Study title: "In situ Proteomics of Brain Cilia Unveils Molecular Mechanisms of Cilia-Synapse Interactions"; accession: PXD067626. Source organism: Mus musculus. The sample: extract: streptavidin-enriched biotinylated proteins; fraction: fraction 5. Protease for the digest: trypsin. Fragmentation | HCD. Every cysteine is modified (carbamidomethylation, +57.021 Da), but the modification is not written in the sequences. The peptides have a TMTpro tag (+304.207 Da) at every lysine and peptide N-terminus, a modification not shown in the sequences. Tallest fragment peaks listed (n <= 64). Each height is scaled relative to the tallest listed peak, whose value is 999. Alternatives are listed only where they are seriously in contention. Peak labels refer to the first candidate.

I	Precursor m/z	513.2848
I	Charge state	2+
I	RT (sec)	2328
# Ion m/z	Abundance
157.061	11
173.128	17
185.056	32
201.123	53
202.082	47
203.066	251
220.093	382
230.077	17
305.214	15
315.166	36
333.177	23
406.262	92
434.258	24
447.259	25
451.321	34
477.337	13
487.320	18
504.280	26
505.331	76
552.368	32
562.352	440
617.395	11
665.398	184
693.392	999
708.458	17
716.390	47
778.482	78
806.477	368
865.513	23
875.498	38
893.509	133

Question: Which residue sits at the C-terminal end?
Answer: Asparagine (N).

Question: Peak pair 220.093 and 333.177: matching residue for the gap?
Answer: A gap of 113.084 fits leucine or isoleucine (L/I), residue mass 113.084.

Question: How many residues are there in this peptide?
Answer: The peptide has 7 residues.

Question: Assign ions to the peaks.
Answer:
173.128	internal LS-CO
201.123	internal LS
202.082	y2-H2O+
203.066	y2-NH3+
220.093	y2+
305.214	tag ion
315.166	y3-H2O+
333.177	y3+
406.262	b1+
477.337	a2+
487.320	b2-H2O+
504.280	prec-H2O++
505.331	b2+
562.352	b3+
665.398	a4+
693.392	b4+
778.482	a5+
806.477	b5+
865.513	a6+
875.498	b6-H2O+
893.509	b6+

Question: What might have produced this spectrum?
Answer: {"TVGMLSN": "confident"}

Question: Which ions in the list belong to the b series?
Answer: b1, b2, b3, b4, b5 and b6.

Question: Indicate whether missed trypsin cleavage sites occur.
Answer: None present.

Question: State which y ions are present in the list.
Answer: y2 and y3.